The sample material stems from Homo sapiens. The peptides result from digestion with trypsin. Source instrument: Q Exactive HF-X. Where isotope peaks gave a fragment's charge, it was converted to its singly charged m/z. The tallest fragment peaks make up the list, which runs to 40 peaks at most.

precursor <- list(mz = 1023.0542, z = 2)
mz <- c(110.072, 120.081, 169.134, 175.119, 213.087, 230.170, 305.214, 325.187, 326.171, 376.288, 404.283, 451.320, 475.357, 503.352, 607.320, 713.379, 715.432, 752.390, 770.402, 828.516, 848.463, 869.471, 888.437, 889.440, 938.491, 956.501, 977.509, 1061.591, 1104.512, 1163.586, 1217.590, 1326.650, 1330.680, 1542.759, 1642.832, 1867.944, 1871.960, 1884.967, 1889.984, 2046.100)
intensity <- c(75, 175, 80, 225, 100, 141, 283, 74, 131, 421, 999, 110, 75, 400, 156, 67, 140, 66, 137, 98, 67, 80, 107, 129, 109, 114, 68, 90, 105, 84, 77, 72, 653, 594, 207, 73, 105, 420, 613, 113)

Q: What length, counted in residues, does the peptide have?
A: Residues: 14.

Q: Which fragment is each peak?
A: 175.119 [y(1) +R] | 888.437 [y(6)] | 1104.512 [y(8) +SE] | 1217.590 [y(9) +L] | 1330.680 [y(10) +L] | 1542.759 [y(12) +PD] | 404.283 [b(1) +(+304.21)-V] | 503.352 [b(2) +V] | 715.432 [b(4) +PD] | 828.516 [b(5) +L] | 376.288 [a(1)] | 475.357 [a(2)] | 213.087 [int. PD] | 326.171 [int. PDL] | 120.081 [immonium F] | 305.214 [cleaved tag]

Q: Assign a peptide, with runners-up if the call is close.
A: (+304.21)-VVPDLLSEQQYFFR
Confidence in the match: 99%
Other possibilities: n/a

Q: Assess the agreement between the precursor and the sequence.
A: The m/z should be 1023.0550 in theory, so the error is -0.8 ppm.

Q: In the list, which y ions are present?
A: y1, y6, y8, y9, y10 and y12.

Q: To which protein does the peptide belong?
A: Titin (TTN, Q8WZ42), residues 16898 to 16911.